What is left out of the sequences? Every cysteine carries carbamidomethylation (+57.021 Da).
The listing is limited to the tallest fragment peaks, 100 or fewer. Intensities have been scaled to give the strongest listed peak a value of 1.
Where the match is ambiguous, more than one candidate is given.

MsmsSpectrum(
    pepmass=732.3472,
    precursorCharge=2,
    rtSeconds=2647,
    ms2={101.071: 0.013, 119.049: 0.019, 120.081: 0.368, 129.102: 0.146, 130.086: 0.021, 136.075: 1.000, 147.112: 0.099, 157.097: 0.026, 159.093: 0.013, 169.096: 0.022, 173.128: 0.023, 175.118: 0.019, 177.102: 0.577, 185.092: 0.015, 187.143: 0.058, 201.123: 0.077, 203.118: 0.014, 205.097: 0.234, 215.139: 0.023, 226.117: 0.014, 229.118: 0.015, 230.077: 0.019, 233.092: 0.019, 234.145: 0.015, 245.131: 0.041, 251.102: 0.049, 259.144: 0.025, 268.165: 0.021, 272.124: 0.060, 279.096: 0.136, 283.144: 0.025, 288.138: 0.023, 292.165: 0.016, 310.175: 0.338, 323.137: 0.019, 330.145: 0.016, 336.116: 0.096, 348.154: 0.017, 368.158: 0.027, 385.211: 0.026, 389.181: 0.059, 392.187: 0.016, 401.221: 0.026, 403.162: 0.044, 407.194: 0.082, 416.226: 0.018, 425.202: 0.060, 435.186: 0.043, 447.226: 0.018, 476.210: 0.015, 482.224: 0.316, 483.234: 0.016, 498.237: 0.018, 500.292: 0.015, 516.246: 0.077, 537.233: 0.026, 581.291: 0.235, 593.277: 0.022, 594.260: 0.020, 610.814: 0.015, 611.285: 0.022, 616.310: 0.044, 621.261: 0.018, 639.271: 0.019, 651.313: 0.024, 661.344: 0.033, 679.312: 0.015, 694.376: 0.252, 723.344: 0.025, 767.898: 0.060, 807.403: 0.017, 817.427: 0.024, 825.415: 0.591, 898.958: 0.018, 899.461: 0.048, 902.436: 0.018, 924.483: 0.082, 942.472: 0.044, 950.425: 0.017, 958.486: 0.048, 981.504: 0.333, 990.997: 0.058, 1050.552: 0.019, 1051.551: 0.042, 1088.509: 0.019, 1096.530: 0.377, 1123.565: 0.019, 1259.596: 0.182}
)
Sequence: GFYDGVMLVGDYK
Certainty: 99%
Close rivals: none found
Chemical formula: C68H98N14O20S
Calculated mass: 1462.6803 Da
Mass error: -0.3 ppm
Intensity explained: 81%
Bond coverage: 11 of 12
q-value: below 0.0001
Source protein: leucine--tRNA ligase (NEZAVI_LOCUS14433, A0A9P0HPD2)
Stretches of unproven order: G1-F2
Interpreted peaks: 120.081 -> imm F, 129.102 -> y(1)-H2O, 130.086 -> y(1)-NH3, 136.075 -> imm Y, 147.112 -> y(1), 157.097 -> int. GV, 177.102 -> a(2), 205.097 -> b(2), 245.131 -> int. ML, 251.102 -> int. YD-CO, 272.124 -> int. DGV, 279.096 -> int. YD, 288.138 -> int. GVM, 292.165 -> y(2)-H2O, 310.175 -> y(2), 336.116 -> int. YDG, 368.158 -> b(3), 401.221 -> int. GVML, 403.162 -> int. DGVM, 407.194 -> y(3)-H2O, 425.202 -> y(3), 435.186 -> int. YDGV, 482.224 -> y(4), 581.291 -> y(5), 611.285 -> a(6), 621.261 -> b(6)-H2O, 639.271 -> b(6), 694.376 -> y(6), 723.344 -> parent-H2O²⁺, 807.403 -> y(7)-H2O, 825.415 -> y(7), 924.483 -> y(8), 981.504 -> y(9), 1096.530 -> y(10), 1259.596 -> y(11)

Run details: Organism: Nezara viridula. Experimental condition: material: salivary glands; sex and stage: mature female; extract: soluble protein extract, trypsin digest. Peptides were generated by digestion with trypsin. Recorded on Q Exactive Plus.